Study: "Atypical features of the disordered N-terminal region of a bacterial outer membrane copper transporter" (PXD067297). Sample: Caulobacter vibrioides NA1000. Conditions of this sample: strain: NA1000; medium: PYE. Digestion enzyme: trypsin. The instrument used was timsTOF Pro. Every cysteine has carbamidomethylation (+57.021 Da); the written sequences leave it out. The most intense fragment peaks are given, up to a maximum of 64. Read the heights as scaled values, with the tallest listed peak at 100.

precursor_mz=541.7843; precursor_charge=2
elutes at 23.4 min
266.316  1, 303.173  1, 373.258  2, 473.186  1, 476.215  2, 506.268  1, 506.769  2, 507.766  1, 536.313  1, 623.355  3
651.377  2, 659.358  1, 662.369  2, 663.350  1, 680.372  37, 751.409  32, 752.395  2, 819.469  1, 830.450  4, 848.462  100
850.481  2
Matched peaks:
- y3, 373.258
- y4, 536.313
- y5, 623.355
- y6, 680.372
- y7, 751.409
- y8, 848.462
- y9²⁺, 506.268
- y5-H2O²⁺, 303.173
- y6-H2O, 662.369
- y6-NH3, 663.350
- y8-H2O, 830.450
- internal PAGSY, 476.215
- y9²⁺ isotope, 506.769
Match: AYPAGSYVVR
Confidence: firm, 99%
Could also be: none close
Chemical formula: C50H75N13O14; Calculated mass: 1081.5556 Da; Share of listed intensity explained: 94%; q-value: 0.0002; Source protein: M14 peptidase-family protein (CCNA_01036, A0A0H3C6B8); Order taken from the database: V8-R10